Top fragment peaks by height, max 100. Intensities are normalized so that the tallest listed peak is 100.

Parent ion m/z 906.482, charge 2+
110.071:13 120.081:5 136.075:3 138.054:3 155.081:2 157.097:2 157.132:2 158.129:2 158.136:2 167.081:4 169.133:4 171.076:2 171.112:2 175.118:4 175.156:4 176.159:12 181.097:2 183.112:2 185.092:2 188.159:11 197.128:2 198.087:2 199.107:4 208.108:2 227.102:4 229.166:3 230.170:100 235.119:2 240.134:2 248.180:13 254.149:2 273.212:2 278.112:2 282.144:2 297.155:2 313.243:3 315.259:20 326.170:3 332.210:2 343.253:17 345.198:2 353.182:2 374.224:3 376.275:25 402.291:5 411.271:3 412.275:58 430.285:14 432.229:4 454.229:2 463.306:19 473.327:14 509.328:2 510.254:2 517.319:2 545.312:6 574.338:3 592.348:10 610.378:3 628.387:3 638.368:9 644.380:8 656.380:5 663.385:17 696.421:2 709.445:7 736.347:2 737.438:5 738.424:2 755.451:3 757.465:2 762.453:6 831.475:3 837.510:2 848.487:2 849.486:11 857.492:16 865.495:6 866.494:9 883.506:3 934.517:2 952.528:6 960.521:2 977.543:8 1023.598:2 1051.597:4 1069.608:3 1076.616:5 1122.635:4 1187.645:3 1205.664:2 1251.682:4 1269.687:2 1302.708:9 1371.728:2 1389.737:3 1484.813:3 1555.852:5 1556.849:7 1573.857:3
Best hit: (+229.16)-LS(+79.97)PEVQSVAESK(+229.16)
Match confidence: confident
PTMs: a TMT 6/10/11-plex tag on the N-terminus, phosphorylation on S2 and a TMT 6/10/11-plex tag on K12
Chemical formula: C70[13C]8H133N16[15N]2O28P
Calculated monoisotopic mass: 1810.9483 Da
Matched intensity: 61%
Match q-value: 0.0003
Protein: Rho GTPase-activating protein 21 (ARHGAP21, Q5T5U3)
Location: 1604-1615
Annotated peaks: 376.275: y1, 463.306: y2, 592.348: y3, 663.385: y4, 762.453: y5, 849.486: y6, 977.543: y7, 1076.616: y8, 1205.664: y9, 1302.708: y10, 343.253: b1, 510.254: b2, 736.347: b4, 574.338: y3-H2O, 831.475: y6-H2O, 960.521: y7-NH3, 1187.645: y9-H2O, 1371.728: y11-H3PO4, 412.275: b2-H3PO4, 509.328: b3-H3PO4, 638.368: b4-H3PO4, 737.438: b5-H3PO4, 865.495: b6-H3PO4, 952.528: b7-H3PO4, 1051.597: b8-H3PO4, 1122.635: b9-H3PO4, 1251.682: b10-H3PO4, 315.259: a1, 857.492: precursor-H3PO4++, 171.112: internal VA, 199.107: internal PE-CO, 227.102: internal PE, 326.170: internal PEV, 454.229: internal PEVQ, 230.170: cleaved tag

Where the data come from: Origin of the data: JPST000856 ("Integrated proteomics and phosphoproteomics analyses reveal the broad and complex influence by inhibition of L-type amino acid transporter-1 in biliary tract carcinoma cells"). The sample material stems from Homo sapiens. Recorded for this sample: strain: KKU-100; material: biliary tract cancer cells; extract: IMAC phosphopeptide enrichment. The proteins had been digested by trypsin. The mass spectrometer was Q Exactive.